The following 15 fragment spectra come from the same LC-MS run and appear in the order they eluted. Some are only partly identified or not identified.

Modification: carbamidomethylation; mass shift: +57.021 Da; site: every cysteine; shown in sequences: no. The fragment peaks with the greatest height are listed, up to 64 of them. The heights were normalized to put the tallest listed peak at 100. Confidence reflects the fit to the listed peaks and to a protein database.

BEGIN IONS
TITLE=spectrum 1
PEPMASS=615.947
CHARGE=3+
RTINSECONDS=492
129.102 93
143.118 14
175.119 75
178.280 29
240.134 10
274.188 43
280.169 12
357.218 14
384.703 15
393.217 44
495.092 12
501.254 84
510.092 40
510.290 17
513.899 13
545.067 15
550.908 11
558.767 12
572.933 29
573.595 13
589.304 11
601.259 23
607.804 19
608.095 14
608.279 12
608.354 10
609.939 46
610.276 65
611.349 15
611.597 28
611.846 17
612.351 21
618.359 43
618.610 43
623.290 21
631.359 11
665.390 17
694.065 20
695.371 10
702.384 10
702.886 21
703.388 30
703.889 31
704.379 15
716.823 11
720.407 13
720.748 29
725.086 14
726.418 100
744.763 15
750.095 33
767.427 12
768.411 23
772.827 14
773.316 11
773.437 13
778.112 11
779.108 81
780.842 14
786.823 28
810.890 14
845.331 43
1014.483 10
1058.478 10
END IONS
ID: EREADEDSEPEREVR, 99%
Cleavages seen: 9 of 14; Protein: Ubiquitin carboxyl-terminal hydrolase 39 (Usp39, Q3TIX9)
Labelled peaks: 501.25 is y8^2, 175.12 is y1, 610.28 is precursor-17^3, 609.94 is precursor-18^3, 393.22 is y6^2, 845.33 is b7, 274.19 is y2, 572.93 is y14^3, 786.82 is b13^2, 601.26 is b5, 623.29 is y10^2, 384.70 is y6-17^2, 780.84 is y13^2, 558.77 is y9^2, 280.17 is y4^2

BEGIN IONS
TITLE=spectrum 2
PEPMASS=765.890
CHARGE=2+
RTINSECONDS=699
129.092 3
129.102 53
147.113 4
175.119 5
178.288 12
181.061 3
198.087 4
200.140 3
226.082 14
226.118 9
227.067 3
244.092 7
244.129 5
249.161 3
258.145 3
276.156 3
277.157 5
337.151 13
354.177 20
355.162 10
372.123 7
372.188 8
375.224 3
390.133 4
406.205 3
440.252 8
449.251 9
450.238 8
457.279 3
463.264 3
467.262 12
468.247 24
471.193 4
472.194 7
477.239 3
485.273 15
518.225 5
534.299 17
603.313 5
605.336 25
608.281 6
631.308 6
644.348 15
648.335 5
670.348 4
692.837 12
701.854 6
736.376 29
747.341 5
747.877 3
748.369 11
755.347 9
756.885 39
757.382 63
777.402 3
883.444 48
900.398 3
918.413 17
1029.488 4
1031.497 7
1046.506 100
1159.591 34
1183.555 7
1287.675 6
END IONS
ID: QDKIYFMAGSSRK, 99%
Cleavages seen: 9 of 12; Protein: Endoplasmin (Hsp90b1, P08113)
Labelled peaks: 1046.51 is y9, 757.38 is precursor-17^2, 129.10 is y1-18, 883.44 is y8, 756.89 is precursor-18^2, 1159.59 is y10, 736.38 is y7, 605.34 is y6, 468.25 is b4-17, 354.18 is b3-18, 534.30 is y5, 485.27 is b4, 644.35 is y11^2, 226.08 is b2-18, 692.84 is b12^2, 467.26 is b4-18, 355.16 is b3-17, 372.19 is b3, 244.09 is b2, 1287.68 is y11, 701.85 is y12^2, 631.31 is b5-17, 244.13 is int DK, 648.34 is b5, 277.16 is int IY, 1029.49 is y9-17, 147.11 is y1, 249.16 is int IY-28, 227.07 is b2-17, 457.28 is a4

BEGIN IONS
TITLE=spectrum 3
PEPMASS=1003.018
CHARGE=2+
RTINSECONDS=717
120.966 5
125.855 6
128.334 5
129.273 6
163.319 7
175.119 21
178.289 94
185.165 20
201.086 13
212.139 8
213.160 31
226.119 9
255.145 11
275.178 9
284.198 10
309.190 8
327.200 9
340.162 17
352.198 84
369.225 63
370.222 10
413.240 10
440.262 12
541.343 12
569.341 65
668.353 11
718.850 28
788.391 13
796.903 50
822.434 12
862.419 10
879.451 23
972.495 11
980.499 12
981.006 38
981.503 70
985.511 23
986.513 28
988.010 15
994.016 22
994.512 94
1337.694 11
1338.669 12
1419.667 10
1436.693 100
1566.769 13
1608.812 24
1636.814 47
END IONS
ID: IVAERPGTNSTGPGPMAPPR, 99%
Cleavages seen: 11 of 19; Protein: Transcription intermediary factor 1-beta (Trim28, Q62318)
Labelled peaks: 1436.69 is y15, 994.51 is precursor-17^2, 352.20 is y3-17, 569.34 is b5, 369.23 is y3, 796.90 is y16^2, 1636.81 is b17, 213.16 is b2, 718.85 is y15^2, 1608.81 is a17, 879.45 is y9, 994.02 is precursor-18^2, 175.12 is y1, 185.17 is a2, 201.09 is int AE, 788.39 is y16-17^2, 980.50 is y10, 440.26 is y4, 822.43 is y8, 541.34 is a5, 255.15 is y2-17, 668.35 is y6, 413.24 is b4, 1419.67 is y15-17, 284.20 is b3, 862.42 is y9-17

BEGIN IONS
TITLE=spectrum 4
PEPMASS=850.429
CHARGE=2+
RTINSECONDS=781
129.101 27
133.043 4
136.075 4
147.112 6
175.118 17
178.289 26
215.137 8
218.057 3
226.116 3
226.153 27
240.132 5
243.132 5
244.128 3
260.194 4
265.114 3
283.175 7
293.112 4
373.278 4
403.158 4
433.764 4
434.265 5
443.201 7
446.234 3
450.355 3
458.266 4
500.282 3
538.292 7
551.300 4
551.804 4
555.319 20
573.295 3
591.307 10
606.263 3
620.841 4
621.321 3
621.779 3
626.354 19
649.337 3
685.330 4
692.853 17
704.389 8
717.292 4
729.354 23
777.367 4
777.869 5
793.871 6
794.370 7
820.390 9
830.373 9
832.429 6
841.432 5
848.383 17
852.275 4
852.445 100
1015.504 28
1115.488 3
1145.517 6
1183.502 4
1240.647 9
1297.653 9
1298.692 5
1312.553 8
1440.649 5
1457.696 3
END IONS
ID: IECGPKYPEAPPSVR, 99%
Cleavages seen: 10 of 14
Labelled peaks: 852.45 is y8, 1015.50 is y9, 226.15 is int PK, 729.35 is y13^2, 555.32 is y5, 626.35 is y6, 175.12 is y1, 848.38 is b7, 820.39 is a7, 830.37 is b7-18, 1297.65 is y12, 1240.65 is y11, 215.14 is a2, 794.37 is y14^2 iso1, 443.20 is int CGPK, 538.29 is y5-17, 283.18 is int GPK, 793.87 is y14^2, 1145.52 is b10, 243.13 is b2, 1440.65 is y13-17, 136.08 is immonium Y, 458.27 is y4, 133.04 is immonium C(cam), 620.84 is y11^2, 403.16 is b3, 685.33 is b6, 1457.70 is y13, 446.23 is int GPKY, 649.34 is y12^2, 621.78 is b11^2, 218.06 is int CG

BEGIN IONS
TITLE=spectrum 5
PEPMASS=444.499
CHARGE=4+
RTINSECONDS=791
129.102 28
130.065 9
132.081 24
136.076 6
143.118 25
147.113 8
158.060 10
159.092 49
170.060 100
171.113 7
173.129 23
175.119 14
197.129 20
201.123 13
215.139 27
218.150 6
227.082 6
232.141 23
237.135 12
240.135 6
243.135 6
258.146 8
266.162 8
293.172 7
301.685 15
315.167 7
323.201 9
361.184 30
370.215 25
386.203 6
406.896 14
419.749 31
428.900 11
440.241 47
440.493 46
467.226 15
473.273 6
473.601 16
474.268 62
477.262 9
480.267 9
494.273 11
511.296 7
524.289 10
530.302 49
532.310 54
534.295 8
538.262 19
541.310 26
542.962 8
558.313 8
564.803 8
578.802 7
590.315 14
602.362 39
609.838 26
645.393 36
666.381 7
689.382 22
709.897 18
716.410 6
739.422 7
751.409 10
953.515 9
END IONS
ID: WGLSLHKDVHKIEGR, 99%
Cleavages seen: 14 of 14; Protein: Piwi-like protein 2 (Piwil2, Q8CDG1)
Labelled peaks: 474.27 is y4, 532.31 is y9-18^2, 530.30 is y14^3, 159.09 is immonium W, 440.24 is precursor-17^4, 440.49 is precursor-17^4 iso1, 602.36 is y5, 419.75 is y7^2, 361.18 is y3, 215.14 is int IE-28, 609.84 is y10^2, 541.31 is y9^2, 143.12 is int GL-28, 370.22 is y6^2, 173.13 is int LS-28, 232.14 is y2, 709.90 is y12^2, 473.60 is y12^3, 301.69 is y5^2, 175.12 is y1, 406.90 is y10^3, 201.12 is int LS, 237.14 is int VH, 494.27 is int LHKD, 477.26 is y8^2, 953.52 is y8, 266.16 is int HK, 258.15 is int GLS, 534.30 is b14^3, 171.11 is int GL, 293.17 is y5-17^2, 578.80 is b10-17^2, 511.30 is y13^3, 739.42 is y6, 666.38 is y11^2, 240.14 is int GLS-18, 243.14 is int IE

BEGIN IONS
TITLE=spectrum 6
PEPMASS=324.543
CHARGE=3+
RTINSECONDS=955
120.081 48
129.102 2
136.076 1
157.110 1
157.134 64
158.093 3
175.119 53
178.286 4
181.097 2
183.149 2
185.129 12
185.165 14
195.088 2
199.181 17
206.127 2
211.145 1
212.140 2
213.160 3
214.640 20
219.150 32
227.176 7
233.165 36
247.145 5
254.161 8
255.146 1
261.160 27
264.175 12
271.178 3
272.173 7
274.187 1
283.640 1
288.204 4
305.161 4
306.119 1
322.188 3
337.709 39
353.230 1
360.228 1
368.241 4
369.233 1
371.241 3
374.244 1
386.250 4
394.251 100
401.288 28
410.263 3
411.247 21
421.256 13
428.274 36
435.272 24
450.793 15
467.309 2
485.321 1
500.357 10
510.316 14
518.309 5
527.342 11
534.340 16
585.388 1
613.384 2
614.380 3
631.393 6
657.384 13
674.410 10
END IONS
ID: ALLFVPRR, 99%
Cleavages seen: 6 of 7; Protein: Heat shock protein HSP 90-alpha (Hsp90aa1, P07901)
Labelled peaks: 394.25 is y6^2, 157.13 is a2, 175.12 is y1, 120.08 is immonium F, 337.71 is y5^2, 428.27 is y3, 233.17 is int LF-28, 219.15 is int FV-28, 261.16 is int LF, 411.25 is y3-17, 214.64 is y3^2, 199.18 is int LL-28, 450.79 is y7^2, 510.32 is y4-17, 657.38 is y5-17, 264.18 is y4^2, 185.13 is b2, 527.34 is y4, 674.41 is y5, 254.16 is int PR, 227.18 is int LL, 247.15 is int FV, 410.26 is y3-18, 158.09 is y1-17, 206.13 is y3-17^2, 374.24 is int LLF, 353.23 is int VPR, 360.23 is int LFV, 157.11 is y1-18

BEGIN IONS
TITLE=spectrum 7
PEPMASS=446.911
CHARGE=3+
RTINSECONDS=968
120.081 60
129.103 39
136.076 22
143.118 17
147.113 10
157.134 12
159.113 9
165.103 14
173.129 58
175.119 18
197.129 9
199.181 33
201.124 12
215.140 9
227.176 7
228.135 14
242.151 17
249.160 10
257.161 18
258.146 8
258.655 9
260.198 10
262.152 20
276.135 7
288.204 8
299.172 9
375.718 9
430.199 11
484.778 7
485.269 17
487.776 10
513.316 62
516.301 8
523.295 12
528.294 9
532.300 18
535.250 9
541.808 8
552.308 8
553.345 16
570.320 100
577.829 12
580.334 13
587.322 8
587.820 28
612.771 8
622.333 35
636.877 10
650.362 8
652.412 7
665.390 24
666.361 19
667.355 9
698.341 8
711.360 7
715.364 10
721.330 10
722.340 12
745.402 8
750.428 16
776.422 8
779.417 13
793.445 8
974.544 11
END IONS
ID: FQEALKGYLNR, 90%
Cleavages seen: 4 of 10; Protein: Coiled-coil domain-containing protein 40 (Ccdc40, Q8BI79)
Labelled peaks: 120.08 is immonium F, 622.33 is y5, 587.82 is y10-17^2, 136.08 is immonium Y, 532.30 is y9^2, 175.12 is y1, 750.43 is y6, 523.30 is y9-18^2, 375.72 is y6^2, 587.32 is y10-18^2, 276.14 is b2

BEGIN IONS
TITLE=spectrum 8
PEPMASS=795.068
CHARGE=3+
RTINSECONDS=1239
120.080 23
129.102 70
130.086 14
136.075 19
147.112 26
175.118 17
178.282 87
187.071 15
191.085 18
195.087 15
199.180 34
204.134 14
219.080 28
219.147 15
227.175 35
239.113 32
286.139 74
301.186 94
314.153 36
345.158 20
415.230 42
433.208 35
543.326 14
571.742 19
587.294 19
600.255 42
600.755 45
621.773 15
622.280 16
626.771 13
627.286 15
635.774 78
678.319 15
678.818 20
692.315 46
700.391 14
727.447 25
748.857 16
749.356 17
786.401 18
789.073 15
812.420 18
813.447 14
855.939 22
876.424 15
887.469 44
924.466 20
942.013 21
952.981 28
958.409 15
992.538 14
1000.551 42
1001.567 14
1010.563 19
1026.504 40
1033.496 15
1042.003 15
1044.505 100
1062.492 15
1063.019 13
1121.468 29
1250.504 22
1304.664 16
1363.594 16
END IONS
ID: MSIFGHSMGGHGALICALKNPGK, 99%
Cleavages seen: 17 of 22; Protein: S-formylglutathione hydrolase (Esd, Q9R0P3)
Labelled peaks: 301.19 is y3, 635.77 is b13^2, 129.10 is y1-18, 692.32 is b14^2, 600.76 is b12^2 iso1, 887.47 is y8, 1000.55 is y9, 600.26 is b12^2, 415.23 is y4, 1026.50 is y20^2, 314.15 is b3-18, 227.18 is int LI, 199.18 is int LI-28, 219.08 is b2, 952.98 is y19^2, 147.11 is y1, 727.45 is y7, 120.08 is immonium F, 855.94 is y17^2, 345.16 is int ICA, 924.47 is y18^2, 571.74 is b11^2, 191.09 is a2, 812.42 is y16^2, 749.36 is b15^2 iso1, 748.86 is b15^2, 195.09 is int GH, 789.07 is precursor-18^3, 1042.00 is b20^2, 1033.50 is b20-17^2, 543.33 is y5, 204.13 is y2, 130.09 is y1-17, 626.77 is b13-18^2

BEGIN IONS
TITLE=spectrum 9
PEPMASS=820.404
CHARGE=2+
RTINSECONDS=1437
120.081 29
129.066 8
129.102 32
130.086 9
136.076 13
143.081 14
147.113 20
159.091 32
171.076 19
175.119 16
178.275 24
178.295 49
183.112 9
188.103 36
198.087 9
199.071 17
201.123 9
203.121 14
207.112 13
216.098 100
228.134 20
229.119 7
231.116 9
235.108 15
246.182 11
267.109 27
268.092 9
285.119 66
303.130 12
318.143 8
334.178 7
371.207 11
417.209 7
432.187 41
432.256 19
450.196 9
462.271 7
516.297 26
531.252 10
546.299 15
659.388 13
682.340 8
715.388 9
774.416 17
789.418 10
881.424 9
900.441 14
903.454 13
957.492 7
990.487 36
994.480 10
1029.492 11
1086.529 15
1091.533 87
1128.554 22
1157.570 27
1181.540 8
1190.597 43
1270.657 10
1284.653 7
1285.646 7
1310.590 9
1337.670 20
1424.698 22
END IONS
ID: NTSFVTSEDLNWVK, 99%
Cleavages seen: 12 of 13; Protein: Piwi-like protein 2 (Piwil2, Q8CDG1)
Labelled peaks: 216.10 is b2, 1091.53 is y9, 285.12 is b3-18, 1190.60 is y10, 432.19 is b4-18, 990.49 is y8, 188.10 is a2, 129.10 is y1-18, 159.09 is immonium W, 120.08 is immonium F, 1424.70 is y12, 1337.67 is y11, 147.11 is y1, 228.13 is int LN, 432.26 is y3, 774.42 is y6, 199.07 is b2-17, 235.11 is int SF, 546.30 is y4, 659.39 is y5, 903.45 is y7, 207.11 is int SF-28, 303.13 is b3, 246.18 is y2, 531.25 is b5-18, 183.11 is int VT-18, 130.09 is y1-17, 201.12 is int VT, 450.20 is b4, 198.09 is b2-18, 334.18 is int SFV, 229.12 is int DL

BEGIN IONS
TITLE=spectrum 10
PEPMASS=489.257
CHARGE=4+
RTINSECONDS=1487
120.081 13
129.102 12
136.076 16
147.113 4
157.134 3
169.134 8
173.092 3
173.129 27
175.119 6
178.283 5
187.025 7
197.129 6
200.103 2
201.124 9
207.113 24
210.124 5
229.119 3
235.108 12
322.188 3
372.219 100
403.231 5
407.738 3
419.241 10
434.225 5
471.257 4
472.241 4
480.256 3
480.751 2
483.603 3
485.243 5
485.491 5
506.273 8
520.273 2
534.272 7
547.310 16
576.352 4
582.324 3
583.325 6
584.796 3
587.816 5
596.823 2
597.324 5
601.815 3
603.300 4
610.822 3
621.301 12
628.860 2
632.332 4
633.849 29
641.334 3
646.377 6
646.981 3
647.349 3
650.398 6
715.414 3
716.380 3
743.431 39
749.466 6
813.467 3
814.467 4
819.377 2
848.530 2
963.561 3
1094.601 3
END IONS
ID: EGKPEKFSFGLLDSPFR, 90%
Cleavages seen: 6 of 16; Protein: Structural maintenance of chromosomes flexible hinge domain-containing protein 1 (Smchd1, Q6P5D8)
Labelled peaks: 120.08 is immonium F, 621.30 is y5, 419.24 is y3, 506.27 is y4, 175.12 is y1, 210.12 is y3^2, 322.19 is y2, 601.82 is b11-18^2, 610.82 is b11^2, 716.38 is y6-18

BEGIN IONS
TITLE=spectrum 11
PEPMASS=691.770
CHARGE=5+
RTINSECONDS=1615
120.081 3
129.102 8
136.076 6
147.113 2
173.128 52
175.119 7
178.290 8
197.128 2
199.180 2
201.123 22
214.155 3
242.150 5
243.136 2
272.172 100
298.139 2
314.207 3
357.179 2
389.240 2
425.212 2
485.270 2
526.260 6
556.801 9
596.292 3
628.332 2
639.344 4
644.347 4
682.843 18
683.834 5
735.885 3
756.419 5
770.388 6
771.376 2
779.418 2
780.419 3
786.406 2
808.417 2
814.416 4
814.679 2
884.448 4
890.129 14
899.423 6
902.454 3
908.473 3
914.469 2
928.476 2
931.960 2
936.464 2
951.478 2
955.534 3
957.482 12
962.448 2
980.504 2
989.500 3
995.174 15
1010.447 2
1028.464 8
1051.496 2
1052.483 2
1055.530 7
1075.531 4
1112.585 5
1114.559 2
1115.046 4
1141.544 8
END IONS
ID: SLLSDPTYRELIEQLQNKPSDLGTKLQDPR, 60%
Labelled peaks: 272.17 is y2, 173.13 is a2, 201.12 is b2, 175.12 is y1, 136.08 is immonium Y, 242.15 is int QL, 814.42 is b14-18^2, 214.16 is int QL-28, 314.21 is b3, 485.27 is int KLQD, 357.18 is int LQD

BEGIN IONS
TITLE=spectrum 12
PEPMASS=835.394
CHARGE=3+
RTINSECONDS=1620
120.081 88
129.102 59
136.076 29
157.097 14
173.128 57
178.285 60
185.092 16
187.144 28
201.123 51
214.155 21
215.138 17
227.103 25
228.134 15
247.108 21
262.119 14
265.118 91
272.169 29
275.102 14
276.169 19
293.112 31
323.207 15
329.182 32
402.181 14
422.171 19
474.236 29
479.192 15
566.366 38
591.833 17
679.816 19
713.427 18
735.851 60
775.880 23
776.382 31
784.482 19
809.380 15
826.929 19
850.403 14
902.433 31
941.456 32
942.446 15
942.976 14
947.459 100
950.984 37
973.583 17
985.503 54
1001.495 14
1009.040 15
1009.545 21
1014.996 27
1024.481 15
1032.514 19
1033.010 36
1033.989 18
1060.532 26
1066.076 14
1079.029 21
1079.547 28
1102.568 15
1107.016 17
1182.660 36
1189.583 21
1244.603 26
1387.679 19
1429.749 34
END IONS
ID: EYFGGFGEVESIELPMDNKTNK, 90%
Cleavages seen: 7 of 21; Protein: Heterogeneous nuclear ribonucleoprotein D0 (Hnrnpd, Q60668)
Labelled peaks: 947.46 is y8, 265.12 is a2, 120.08 is immonium F, 129.10 is y1-18, 1033.01 is y19^2, 902.43 is y16^2, 293.11 is b2, 474.24 is y8^2, 136.08 is immonium Y, 1060.53 is y9, 1189.58 is y10, 422.17 is b3-18, 479.19 is b4-18, 1024.48 is y19-17^2, 850.40 is y7, 275.10 is b2-18, 262.12 is int FGG

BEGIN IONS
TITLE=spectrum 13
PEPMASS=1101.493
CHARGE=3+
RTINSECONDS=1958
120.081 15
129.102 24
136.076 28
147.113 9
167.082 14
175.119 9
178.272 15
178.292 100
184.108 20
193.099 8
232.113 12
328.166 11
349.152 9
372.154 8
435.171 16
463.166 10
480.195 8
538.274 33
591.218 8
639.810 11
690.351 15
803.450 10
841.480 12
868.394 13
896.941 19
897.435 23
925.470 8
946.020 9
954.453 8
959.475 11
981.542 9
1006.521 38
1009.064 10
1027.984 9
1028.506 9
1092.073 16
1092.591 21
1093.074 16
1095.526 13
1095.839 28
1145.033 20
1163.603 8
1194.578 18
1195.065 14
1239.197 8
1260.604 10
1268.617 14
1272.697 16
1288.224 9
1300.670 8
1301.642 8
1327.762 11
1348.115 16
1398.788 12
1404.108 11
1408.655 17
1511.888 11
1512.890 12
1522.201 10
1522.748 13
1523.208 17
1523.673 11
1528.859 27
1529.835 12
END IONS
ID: QMGYQCFVSFFDLRDPSQIDSNEPYMK, 99%
Cleavages seen: 13 of 26; Protein: Eukaryotic translation initiation factor 3 subunit I (Eif3i, Q9QZD9)
Labelled peaks: 538.27 is y4, 1095.84 is precursor-17^3, 136.08 is immonium Y, 129.10 is y1-18, 897.44 is y15^2 iso1, 1145.03 is y19^2, 896.94 is y15^2, 1194.58 is y20^2, 1408.66 is y12, 1348.12 is y22^2, 120.08 is immonium F, 868.39 is y7, 232.11 is a2, 1523.67 is y13, 463.17 is b4-17, 1522.20 is y25^2, 147.11 is y1, 1027.98 is y17^2, 349.15 is int GYQ, 480.20 is b4, 591.22 is b5-17, 954.45 is y16^2

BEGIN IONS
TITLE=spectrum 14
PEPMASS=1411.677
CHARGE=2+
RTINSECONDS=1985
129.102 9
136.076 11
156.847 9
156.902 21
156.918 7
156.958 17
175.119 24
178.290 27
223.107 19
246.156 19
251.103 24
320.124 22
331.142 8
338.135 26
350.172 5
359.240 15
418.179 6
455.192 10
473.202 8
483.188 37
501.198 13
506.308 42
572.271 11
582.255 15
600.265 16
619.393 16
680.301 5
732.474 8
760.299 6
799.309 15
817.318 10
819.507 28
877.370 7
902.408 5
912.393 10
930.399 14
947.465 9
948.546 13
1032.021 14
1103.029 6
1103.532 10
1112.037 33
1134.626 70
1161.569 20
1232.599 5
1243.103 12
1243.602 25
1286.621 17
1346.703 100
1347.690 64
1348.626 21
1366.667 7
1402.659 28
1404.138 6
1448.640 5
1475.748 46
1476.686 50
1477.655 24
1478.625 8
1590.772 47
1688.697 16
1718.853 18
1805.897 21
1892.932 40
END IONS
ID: SYSYVCGISSKDEPDWESLIFLAR, 99%
Cleavages seen: 21 of 23; Protein: GMP synthase [glutamine-hydrolyzing] (Gmps, Q3THK7)
Labelled peaks: 1346.70 is y11, 1134.63 is y9, 1590.77 is y13, 1475.75 is y12, 506.31 is y4, 1892.93 is y16, 483.19 is b4-18, 1112.04 is y19^2, 819.51 is y7, 1402.66 is precursor-18^2, 338.14 is b3, 1243.60 is y21^2 iso1, 251.10 is b2, 175.12 is y1, 320.12 is b3-18, 1805.90 is y15, 1161.57 is y20^2, 223.11 is a2, 246.16 is y2, 1718.85 is y14, 1286.62 is y22^2, 619.39 is y5, 1688.70 is b15, 600.27 is b5, 582.26 is b5-18, 359.24 is y3, 799.31 is b7-18, 930.40 is b8, 1032.02 is y18^2, 501.20 is b4, 948.55 is y8, 1243.10 is y21^2, 572.27 is a5, 136.08 is immonium Y, 817.32 is b7, 912.39 is b8-18, 1103.53 is y19-17^2, 473.20 is a4, 331.14 is int CGI, 732.47 is y6, 1103.03 is y19-18^2, 760.30 is b6, 350.17 is int SYV, 902.41 is a8

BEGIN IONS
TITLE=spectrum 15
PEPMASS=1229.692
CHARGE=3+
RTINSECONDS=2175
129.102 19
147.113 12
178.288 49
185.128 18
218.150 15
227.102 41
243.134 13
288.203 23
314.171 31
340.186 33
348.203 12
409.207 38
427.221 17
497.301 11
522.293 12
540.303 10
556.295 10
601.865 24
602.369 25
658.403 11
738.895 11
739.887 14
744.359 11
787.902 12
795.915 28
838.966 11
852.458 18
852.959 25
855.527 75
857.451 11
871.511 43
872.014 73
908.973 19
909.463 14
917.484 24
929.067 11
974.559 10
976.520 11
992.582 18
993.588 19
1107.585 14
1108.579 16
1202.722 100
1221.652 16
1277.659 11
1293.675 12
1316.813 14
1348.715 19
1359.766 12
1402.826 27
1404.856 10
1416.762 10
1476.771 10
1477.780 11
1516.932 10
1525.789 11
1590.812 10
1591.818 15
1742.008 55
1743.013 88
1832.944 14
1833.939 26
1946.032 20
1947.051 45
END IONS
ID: IAELEMGLLHLQQNIEIPEISLPIHPIITNVAK, 99%
Cleavages seen: 19 of 32; Protein: Cytoplasmic dynein 1 heavy chain 1 (Dync1h1, Q9JHU4)
Labelled peaks: 1202.72 is y11, 1743.01 is y16 iso1, 855.53 is y8, 872.01 is y16^2 iso1, 1742.01 is y16, 1947.05 is b17 iso1, 871.51 is y16^2, 227.10 is int PE, 340.19 is int EIP, 314.17 is b3, 795.92 is b14^2, 1402.83 is y13, 1833.94 is b16 iso1, 852.96 is b15^2 iso1, 602.37 is y11^2 iso1, 601.87 is y11^2, 1946.03 is b17, 993.59 is y9 iso1, 1348.72 is b12, 129.10 is y1-18, 992.58 is y9, 185.13 is b2, 852.46 is b15^2, 427.22 is int PEIS, 1108.58 is b10 iso1, 218.15 is y2, 1591.82 is b14 iso1, 1832.94 is b16, 1107.59 is b10, 243.13 is int EL, 147.11 is y1, 348.20 is int PIH, 744.36 is b7, 658.40 is y12^2, 1477.78 is b13 iso1, 738.90 is b13^2, 857.45 is b8, 540.30 is int PEISL, 1416.76 is b25^2, 974.56 is y9-18, 1476.77 is b13, 556.30 is b5, 1590.81 is b14

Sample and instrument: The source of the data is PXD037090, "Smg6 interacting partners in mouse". The specimen is from Mus musculus. The sample: material: chromatoid body from testis; genotype: Smg6 germ-cell conditional knockout (Ngn3-Cre); extract: DDX4 immunoprecipitation (chromatoid body isolation). Protease: trypsin. The instrument in this experiment was LTQ Orbitrap Elite; ions were fragmented by HCD.